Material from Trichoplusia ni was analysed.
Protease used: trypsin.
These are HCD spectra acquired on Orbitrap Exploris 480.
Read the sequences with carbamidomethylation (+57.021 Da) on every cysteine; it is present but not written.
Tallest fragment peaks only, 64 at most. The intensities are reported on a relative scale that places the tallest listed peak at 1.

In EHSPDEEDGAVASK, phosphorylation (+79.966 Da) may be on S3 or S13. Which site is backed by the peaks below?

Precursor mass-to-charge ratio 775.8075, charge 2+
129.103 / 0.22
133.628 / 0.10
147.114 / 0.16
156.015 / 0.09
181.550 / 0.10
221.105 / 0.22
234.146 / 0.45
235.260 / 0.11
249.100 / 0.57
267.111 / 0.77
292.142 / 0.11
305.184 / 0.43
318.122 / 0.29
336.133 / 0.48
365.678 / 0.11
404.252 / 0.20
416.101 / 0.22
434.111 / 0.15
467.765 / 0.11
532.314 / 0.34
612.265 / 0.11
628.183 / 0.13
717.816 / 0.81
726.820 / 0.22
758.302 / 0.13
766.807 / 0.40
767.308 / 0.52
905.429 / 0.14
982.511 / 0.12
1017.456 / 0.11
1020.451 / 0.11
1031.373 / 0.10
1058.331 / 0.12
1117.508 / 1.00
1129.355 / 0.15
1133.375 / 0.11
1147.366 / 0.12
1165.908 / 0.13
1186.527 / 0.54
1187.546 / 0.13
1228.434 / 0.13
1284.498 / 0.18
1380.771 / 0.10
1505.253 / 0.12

Site assignment: S3 (EHS(+79.97)PDEEDGAVASK). y2 at 234.146, y3 at 305.184 and y11 at 1117.508: consistent with S3, not with S13.

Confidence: confident, 99%
Fragment assignments: 129.103 is y1-H2O, 147.114 is y1, 234.146 is y2, 249.100 is b2-H2O, 267.111 is b2, 305.184 is y3, 336.133 is b3-H3PO4, 404.252 is y4, 416.101 is b3-H2O, 434.111 is b3, 532.314 is y6, 628.183 is b5-H2O, 726.820 is precursor-H3PO4²⁺, 766.807 is precursor-H2O²⁺, 767.308 is precursor-H2O²⁺ M+1, 905.429 is y9, 1020.451 is y10, 1117.508 is y11, 1129.355 is b10-H2O, 1147.366 is b10, 1186.527 is y12-H3PO4, 1228.434 is b11-H2O, 1284.498 is y12